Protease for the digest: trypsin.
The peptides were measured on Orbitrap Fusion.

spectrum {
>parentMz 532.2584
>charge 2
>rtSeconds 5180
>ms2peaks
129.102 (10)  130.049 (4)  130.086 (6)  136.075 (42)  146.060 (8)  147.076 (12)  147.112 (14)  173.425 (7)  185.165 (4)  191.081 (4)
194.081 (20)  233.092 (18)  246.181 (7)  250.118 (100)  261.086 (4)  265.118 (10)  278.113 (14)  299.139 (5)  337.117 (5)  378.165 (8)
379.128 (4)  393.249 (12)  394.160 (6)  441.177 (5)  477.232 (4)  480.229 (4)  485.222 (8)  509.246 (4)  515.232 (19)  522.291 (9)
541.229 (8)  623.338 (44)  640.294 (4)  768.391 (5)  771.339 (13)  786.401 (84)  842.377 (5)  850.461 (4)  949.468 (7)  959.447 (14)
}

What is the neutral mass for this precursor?
1062.502 Da, found by subtracting 1.00728 from the m/z and multiplying the difference by 2.

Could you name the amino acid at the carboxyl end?
K = lysine.

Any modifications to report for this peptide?
The answer is no.

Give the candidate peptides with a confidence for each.
NYYTEFVK (99%)

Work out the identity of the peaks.
a2 = 250.118, y6 = 786.401, y5 = 623.338, imm. Y = 136.075, y1 = 147.112, b2 = 278.113, y3 = 393.249, y1-H2O = 129.102, YT internal = 265.118, y4 = 522.291, YTEF internal = 541.229, TEF internal = 378.165, y2 = 246.181, y7 = 949.468, YTE internal = 394.160, y1-NH3 = 130.086, b3 = 441.177, y6-H2O = 768.391, b2-NH3 = 261.086, TEFV internal = 477.232